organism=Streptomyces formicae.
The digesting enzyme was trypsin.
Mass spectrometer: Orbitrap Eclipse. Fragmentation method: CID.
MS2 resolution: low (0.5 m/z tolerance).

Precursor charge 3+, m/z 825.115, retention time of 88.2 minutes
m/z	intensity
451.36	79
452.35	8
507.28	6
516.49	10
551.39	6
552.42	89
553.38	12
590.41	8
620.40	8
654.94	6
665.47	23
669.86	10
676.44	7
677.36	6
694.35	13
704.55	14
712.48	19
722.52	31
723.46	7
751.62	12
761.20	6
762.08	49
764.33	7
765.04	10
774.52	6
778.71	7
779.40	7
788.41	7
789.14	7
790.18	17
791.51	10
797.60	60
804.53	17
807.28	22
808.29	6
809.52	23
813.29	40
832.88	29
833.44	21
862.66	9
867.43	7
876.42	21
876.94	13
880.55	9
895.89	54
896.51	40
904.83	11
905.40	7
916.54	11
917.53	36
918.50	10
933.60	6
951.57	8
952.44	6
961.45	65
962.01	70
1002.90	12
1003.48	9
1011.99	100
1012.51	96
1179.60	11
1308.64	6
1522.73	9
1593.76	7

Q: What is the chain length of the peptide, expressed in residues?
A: 17 residues in total.

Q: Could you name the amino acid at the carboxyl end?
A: Lysine (K)

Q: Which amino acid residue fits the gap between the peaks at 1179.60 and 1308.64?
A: Spacing 129.04 -> glutamate (E), residue mass 129.04.

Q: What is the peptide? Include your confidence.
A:
1. [TMTpro]-ELEQIDFEDVAASGLTK[TMTpro]	secure, 99%

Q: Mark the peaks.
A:
y1: 451.36
y1 isotope: 452.35
y2: 552.42
y2 isotope: 553.38
b7 2+: 590.41
b8 2+: 654.94
y3: 665.47
b3: 676.44
y4-H2O: 704.55
b9 2+ or y11-H2O 2+: 712.48
y4: 722.52
y4 isotope: 723.46
b10 2+: 762.08
y12 2+: 779.40
b11-H2O 2+: 788.41
y5-H2O: 791.51
b11 2+: 797.60
b4: 804.53
y5: 809.52
b12 2+: 832.88
y6-H2O: 862.66
b13-H2O 2+: 867.43
b13 2+: 876.42
y6: 880.55
b14-H2O 2+: 895.89
b14 2+: 904.83
b5: 917.53
b5 isotope: 918.50
y7-H2O: 933.60
y7: 951.57
y7 isotope: 952.44
b15 2+: 961.45
b16 2+: 1011.99
b7: 1179.60
b8: 1308.64
b10: 1522.73
b11: 1593.76